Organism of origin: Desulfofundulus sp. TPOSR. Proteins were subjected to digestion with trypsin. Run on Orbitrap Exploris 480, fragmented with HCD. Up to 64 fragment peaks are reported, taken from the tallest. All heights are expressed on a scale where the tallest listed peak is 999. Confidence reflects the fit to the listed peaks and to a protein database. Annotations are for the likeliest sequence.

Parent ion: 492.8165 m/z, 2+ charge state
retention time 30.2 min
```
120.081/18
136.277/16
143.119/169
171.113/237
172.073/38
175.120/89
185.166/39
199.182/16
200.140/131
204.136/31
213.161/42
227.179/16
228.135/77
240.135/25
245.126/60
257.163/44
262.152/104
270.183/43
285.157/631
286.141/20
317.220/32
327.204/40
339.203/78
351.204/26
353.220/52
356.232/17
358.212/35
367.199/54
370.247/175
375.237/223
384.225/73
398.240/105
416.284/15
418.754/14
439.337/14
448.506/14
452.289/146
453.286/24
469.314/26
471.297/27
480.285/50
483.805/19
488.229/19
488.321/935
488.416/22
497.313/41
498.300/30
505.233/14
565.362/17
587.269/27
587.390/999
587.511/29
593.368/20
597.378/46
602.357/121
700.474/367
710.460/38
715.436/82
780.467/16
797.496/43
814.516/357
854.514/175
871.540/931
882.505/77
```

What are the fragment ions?
175.120: y1
262.152: y2
375.237: y3
488.321: y4
587.390: y5
700.474: y6
814.516: y7
871.540: y8
171.113: b2
285.157: b3
398.240: b4
497.313: b5
245.126: y2-NH3
358.212: y3-NH3
471.297: y4-NH3
797.496: y7-NH3
854.514: y8-NH3
480.285: b5-NH3
593.368: b6-NH3
143.119: a2
257.163: a3
370.247: a4
469.314: a5
483.805: precursor-H2O^2
172.073: GN internal
185.166: LV-CO internal
200.140: NL-CO internal
213.161: LV internal
228.135: NL internal
327.204: NLV internal
384.225: GNLV internal

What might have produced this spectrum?
IGNLVLLSR
Confidence: very strong

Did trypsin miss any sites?
No, none.

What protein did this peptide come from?
DUF262 domain-containing protein (SAMN02745219_00395, A0A1M6BD35, Desulfofundulus thermosubterraneus), residues 497 to 505.